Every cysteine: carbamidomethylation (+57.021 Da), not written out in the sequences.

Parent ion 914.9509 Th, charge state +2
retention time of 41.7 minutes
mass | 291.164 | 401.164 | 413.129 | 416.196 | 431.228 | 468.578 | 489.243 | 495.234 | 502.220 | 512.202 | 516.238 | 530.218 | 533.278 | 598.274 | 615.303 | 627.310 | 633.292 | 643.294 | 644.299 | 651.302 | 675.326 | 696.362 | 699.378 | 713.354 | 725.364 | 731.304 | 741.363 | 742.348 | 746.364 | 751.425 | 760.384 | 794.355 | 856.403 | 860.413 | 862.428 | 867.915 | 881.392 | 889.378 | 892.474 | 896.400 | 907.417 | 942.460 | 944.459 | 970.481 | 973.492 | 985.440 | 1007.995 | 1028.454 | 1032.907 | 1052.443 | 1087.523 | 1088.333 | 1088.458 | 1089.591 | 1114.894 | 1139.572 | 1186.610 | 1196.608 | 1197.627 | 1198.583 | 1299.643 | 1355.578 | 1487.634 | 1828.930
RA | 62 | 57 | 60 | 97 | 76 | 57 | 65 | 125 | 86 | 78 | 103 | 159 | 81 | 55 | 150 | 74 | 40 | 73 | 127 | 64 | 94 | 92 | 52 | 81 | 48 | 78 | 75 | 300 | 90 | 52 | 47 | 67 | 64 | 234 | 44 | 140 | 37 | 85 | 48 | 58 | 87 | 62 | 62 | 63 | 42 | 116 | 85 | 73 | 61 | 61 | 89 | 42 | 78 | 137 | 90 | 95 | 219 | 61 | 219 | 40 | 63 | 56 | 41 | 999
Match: NGVEEIVDINLNDQEK
Chance of being right: 0.90
Runners-up: none found
Modified residues: none
Chemical formula: C76H125N21O31
Error: +1.2 ppm
Explained intensity: 12%
Bonds covered: 5 of 15
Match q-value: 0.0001
Source protein: Malate dehydrogenase (mdh, A0A1M5PQH7)
Position in protein: 291-306
Matched peaks:
mz,ion
502.22,y4-NH3
512.20,b5-NH3
633.29,y5
741.36,b7
746.36,y6
856.40,b8
860.41,y7
973.49,y8
1196.61,b11

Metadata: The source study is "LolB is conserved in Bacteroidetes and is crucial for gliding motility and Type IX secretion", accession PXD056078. Sampled organism(s): Flavobacterium johnsoniae. The sample was digested using trypsin. Spectra were acquired on timsTOF Pro.